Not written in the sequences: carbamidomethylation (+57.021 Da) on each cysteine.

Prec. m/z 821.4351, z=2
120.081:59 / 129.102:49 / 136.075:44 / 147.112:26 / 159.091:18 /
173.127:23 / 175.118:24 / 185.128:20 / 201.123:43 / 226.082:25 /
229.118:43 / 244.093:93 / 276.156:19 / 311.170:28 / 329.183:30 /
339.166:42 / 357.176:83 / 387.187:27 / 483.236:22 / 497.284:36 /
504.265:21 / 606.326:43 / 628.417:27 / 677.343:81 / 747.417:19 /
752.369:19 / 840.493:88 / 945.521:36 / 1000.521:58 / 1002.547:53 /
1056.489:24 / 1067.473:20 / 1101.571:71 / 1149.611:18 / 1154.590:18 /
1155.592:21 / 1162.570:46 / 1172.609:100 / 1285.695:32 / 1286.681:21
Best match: ENLLATCPDVLQLR, very strong
Elemental formula: C70H120N20O23S | Explained intensity: 47% | Cleavages seen: 8 of 13 | Precursor neutral mass: 1640.856 Da | Residues whose order the peaks leave open: E1-N2, P8-D9, V10-L13
Explained peaks: 175.118 -> y1 | 185.128 -> internal LA | 226.082 -> b2-H2O | 244.093 -> b2 | 329.183 -> a3 | 339.166 -> b3-H2O | 357.176 -> b3 | 628.417 -> y5 | 840.493 -> y7 | 1000.521 -> y8 | 1101.571 -> y9 | 1154.590 -> y10-H2O | 1155.592 -> y10-NH3 | 1172.609 -> y10 | 1285.695 -> y11
Probable co-eluting peptide: VETGVLKPGMVVTFGPTGLTTEVK (3+, m/z 820.79): 147.112 -> y1 | 229.118 -> b2 | 387.187 -> b4 | 945.521 -> y9 | 1002.547 -> y10 | 1149.611 -> y11

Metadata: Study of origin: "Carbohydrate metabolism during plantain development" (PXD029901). The biological material was derived from Musa AAB Group. Experimental condition: material: fruit pulp; extract: phenol extraction, ammonium acetate precipitation, tryptic digest. The protease here was trypsin. Mass spectrometer: Q Exactive.